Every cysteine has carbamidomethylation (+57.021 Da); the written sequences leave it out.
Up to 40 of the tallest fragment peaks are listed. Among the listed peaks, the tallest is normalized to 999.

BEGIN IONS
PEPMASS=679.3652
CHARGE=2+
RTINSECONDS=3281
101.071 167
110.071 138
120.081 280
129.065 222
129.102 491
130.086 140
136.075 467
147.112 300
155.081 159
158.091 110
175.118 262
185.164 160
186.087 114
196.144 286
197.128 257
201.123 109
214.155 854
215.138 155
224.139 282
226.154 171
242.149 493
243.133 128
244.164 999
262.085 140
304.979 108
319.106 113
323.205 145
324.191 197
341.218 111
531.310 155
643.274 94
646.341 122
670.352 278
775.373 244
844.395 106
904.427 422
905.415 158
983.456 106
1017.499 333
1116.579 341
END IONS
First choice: QIVIEEDSSLPK (very strong, 99%)
PTMs: none
Chemical formula: C59H100N14O22
Monoisotopic mass: 1356.7137 Da
Precursor error: +1.6 ppm
Explained intensity: 68%
Bond coverage: 8 of 11
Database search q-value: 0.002
Observed mass: 1356.716 Da
Order not shown by the fragments: Q1-I2, S8-L10
What each peak is:
- 244.16: y2
- 214.16: a2
- 242.15: b2
- 129.10: y1-H2O
- 904.43: y8
- 1116.58: y10
- 1017.50: y9
- 147.11: y1
- 224.14: b2-H2O
- 670.35: parent-H2O^2
- 775.37: y7
- 324.19: b3-NH3
- 226.15: y2-H2O
- 101.07: a1
- 531.31: y5
- 215.14: int(IE-CO)
- 323.21: b3-H2O
- 130.09: y1-NH3
- 243.13: int(IE)
- 646.34: y6
- 341.22: b3
- 201.12: int(SL)
- 983.46: b9-H2O

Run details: Protease: trypsin. Note that the data were acquired on Q Exactive HF-X with HCD fragmentation.